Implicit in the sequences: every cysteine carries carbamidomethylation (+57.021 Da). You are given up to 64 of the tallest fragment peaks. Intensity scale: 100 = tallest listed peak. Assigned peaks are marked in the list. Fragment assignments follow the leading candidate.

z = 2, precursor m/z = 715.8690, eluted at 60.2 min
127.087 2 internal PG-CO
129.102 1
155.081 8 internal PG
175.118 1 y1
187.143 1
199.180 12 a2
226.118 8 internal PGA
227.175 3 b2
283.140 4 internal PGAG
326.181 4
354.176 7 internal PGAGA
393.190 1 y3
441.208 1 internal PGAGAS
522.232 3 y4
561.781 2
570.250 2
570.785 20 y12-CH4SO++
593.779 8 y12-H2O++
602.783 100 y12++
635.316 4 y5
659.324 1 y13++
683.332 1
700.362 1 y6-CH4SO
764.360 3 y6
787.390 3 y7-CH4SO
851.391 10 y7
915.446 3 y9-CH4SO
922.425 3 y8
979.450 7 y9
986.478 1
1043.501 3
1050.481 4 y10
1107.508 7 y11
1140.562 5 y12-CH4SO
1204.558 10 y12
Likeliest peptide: LIPGAGASEIEM[Oxidation]AR (confidence 0.99)
Modifications: oxidation on M12
Formula: C60H103N17O21S
Matched intensity: 94%
Bond coverage: 12 of 13
Observed mass: 1429.723 Da
Order not shown by the fragments: M12-A13

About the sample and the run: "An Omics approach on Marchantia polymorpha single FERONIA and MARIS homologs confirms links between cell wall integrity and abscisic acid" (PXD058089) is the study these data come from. The sample derives from Marchantia polymorpha. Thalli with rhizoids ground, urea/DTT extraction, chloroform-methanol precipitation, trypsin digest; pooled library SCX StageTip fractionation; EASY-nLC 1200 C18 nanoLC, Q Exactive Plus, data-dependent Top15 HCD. Experimental condition: run type: fraction series; material: thallus with rhizoids; pooled conditions: Tak-1, Tak-2, Mpfer-1, Mpmri-1; extract: strong cation exchange fractionation; fraction: SCX fraction 7. enzyme=trypsin. Instrument used: Q Exactive Plus. Fragmentation used: HCD.